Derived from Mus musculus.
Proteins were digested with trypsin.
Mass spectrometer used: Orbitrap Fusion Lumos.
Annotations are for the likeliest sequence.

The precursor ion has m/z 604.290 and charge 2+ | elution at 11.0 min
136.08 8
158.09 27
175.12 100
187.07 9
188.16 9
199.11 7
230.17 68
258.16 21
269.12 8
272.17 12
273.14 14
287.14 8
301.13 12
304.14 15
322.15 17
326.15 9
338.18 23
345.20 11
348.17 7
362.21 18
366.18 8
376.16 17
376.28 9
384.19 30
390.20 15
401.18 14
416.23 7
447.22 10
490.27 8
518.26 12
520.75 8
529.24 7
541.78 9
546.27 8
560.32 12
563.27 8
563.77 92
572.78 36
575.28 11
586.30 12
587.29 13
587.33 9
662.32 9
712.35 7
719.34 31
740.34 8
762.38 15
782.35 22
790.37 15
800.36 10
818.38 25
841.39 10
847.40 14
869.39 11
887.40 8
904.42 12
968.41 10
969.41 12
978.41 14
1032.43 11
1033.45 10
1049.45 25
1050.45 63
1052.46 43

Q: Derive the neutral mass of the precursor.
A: From (m/z − 1.00728) × 2 we get 1206.565 Da.

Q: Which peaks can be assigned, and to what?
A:
  175.12 y1 +R
  546.27 y6
  818.38 y10
  390.20 b1 +[TMT6plex]-C[Carbamidomethyl]
  447.22 b2 +G
  518.26 b3 +A
  575.28 b4 +G
  662.32 b5 +S
  719.34 b6 +G
  790.37 b7 +A
  847.40 b8 +G
  904.42 b9 +G
  1033.45 b10 +E
  158.09 y1-NH3
  287.14 y2-NH3
  401.18 y4-NH3
  529.24 y6-NH3
  800.36 y10-H2O
  362.21 a1
  490.27 a3
  762.38 a7
  230.17 tag ion

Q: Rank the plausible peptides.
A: [TMT6plex]-C[Carbamidomethyl]GAGSGAGGER (0.99)

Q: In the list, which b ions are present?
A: b1, b2, b3, b4, b5, b6, b7, b8, b9 and b10.